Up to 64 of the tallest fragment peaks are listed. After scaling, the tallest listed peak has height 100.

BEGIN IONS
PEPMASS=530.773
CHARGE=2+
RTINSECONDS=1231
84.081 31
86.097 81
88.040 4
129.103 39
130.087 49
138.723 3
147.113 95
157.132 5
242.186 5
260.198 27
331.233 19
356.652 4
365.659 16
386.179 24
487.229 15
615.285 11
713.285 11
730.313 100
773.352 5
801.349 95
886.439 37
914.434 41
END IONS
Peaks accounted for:
147.113,y1 +K
260.198,y2 +I
331.233,y3 +A
386.179,b4
487.229,b5 +T
615.285,b6 +Q
730.313,b7 +D
365.659,b7^2+
801.349,b8 +A
914.434,b9 +I
129.103,y1-H2O
130.087,y1-NH3
242.186,y2-H2O
713.285,b7-NH3
356.652,b7-H2O^2+
773.352,a8
886.439,a9
84.081,Imm-K-NH3
86.097,Imm-L/I
88.040,Imm-D
Match: RGGDTQDAIK
Certainty: 99%
Elemental formula: C42H73N15O17
Calculated mass: 1059.5309 Da
Explained intensity: 99%
Bonds covered: 6 of 9
Protein: Protein PAL1 (PAL1, Q05518)
Residues: 319-328
Taxon: Saccharomyces cerevisiae
Neutral mass: 1059.531 Da
Order not shown by the fragments: R1-D4

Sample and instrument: Organism: Saccharomyces cerevisiae. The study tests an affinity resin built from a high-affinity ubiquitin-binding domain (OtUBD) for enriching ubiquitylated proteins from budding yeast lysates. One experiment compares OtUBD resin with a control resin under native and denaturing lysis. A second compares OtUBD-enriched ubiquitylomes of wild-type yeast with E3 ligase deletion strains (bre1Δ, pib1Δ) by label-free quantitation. Experimental condition: material: whole cell lysate, affinity pulldown eluate; medium: YPD; time: mid-exponential phase. Protease used: trypsin. The experiment used Q Exactive as its mass spectrometer.